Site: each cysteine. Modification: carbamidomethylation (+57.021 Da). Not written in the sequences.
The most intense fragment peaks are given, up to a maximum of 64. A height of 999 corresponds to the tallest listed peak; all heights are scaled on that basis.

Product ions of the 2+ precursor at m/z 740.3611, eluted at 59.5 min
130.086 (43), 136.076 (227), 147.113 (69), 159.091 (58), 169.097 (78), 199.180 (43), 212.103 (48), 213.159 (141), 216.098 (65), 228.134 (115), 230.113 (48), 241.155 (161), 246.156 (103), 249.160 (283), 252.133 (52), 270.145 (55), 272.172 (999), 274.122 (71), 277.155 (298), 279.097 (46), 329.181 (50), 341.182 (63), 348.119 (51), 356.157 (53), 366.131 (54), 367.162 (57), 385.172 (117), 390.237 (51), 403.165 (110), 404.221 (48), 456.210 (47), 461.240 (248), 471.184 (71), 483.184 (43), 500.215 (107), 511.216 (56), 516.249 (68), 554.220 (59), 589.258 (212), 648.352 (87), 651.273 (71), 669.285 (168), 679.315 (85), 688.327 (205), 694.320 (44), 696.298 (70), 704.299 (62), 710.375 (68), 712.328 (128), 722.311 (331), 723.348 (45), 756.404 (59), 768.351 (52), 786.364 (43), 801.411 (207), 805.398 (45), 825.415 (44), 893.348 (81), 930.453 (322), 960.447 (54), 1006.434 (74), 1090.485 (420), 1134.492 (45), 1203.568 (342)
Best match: YLLCELVSDDPR - very high, 99%
PTMs: only the fixed ones | Molecular formula: C64H102N16O22S | Monoisotopic mass: 1478.7075 Da | Error: +0.1 ppm | Share of listed intensity explained: 52% | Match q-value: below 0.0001 | Organism: Homo sapiens | Order not shown by the fragments: Y1-L2, S8-D10, P11-R12
Peaks accounted for: 136.08 [Y immonium]; 213.16 [LV internal]; 249.16 [a2]; 272.17 [y2]; 274.12 [LC internal]; 277.16 [b2]; 390.24 [b3]; 403.17 [LCE internal]; 516.25 [LLCE internal]; 589.26 [y5]; 679.32 [b5]; 688.33 [y6]; 801.41 [y7]; 930.45 [y8]; 1090.49 [y9]; 1203.57 [y10]

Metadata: Sample organism: Homo sapiens. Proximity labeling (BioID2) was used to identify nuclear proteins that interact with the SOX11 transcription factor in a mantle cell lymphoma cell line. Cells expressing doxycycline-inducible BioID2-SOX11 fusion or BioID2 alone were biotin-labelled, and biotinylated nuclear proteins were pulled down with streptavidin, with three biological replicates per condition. Conditions of this sample: strain: JVM2; material: nuclear protein extract; genotype: BioID2 only (control); treatment: doxycycline 0.1 ug/mL and biotin 50 uM; time: 24 h; extract: streptavidin pull-down of biotinylated proteins. The protease here was trypsin. Mass spectrometer: Orbitrap Fusion Lumos. Fragmentation method: HCD.